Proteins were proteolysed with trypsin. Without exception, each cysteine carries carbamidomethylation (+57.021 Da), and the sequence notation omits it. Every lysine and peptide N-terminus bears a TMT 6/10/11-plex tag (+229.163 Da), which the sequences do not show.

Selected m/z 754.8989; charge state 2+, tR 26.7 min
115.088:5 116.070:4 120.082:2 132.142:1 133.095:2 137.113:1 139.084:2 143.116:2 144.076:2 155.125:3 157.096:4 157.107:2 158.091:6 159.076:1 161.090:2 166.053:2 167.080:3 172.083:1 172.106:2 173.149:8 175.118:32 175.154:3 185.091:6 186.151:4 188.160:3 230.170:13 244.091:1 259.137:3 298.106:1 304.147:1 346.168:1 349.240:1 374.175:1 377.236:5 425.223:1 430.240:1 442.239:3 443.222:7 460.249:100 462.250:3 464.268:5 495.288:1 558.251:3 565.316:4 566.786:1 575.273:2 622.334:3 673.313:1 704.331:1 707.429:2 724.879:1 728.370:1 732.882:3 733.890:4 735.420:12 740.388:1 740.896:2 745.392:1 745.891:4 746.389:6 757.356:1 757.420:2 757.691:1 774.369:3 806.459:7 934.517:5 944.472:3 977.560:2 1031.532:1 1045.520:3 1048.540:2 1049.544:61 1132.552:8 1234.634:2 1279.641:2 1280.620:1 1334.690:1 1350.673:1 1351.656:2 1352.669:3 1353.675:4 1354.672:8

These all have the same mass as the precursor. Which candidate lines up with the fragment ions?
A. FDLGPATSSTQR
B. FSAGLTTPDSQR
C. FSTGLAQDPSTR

Final answer: C, FSTGLAQDPSTR. Count the b and y ions that match: 5 for A, 8 for B and 15 for C.

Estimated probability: 0.99
Interpreted peaks: 120.082 = immonium F; 157.096 = int(PS-CO); 157.107 = y1-H2O; 158.091 = y1-NH3; 159.076 = int(TG); 167.080 = int(PS-H2O); 175.118 = y1; 185.091 = int(PS); 230.170 = whole tag; 244.091 = int(QD); 259.137 = y2-NH3; 346.168 = y3-NH3; 349.240 = a1; 377.236 = b1; 442.239 = y4-H2O; 443.222 = y4-NH3; 460.249 = y4; 464.268 = b2; 558.251 = y5-NH3; 565.316 = b3; 575.273 = y5; 622.334 = b4; 707.429 = a5; 735.420 = b5; 745.891 = prec-H2O++; 746.389 = prec-NH3++; 774.369 = y7; 806.459 = b6; 934.517 = b7; 944.472 = y9; 1031.532 = b8-H2O; 1045.520 = y10; 1049.544 = b8; 1132.552 = y11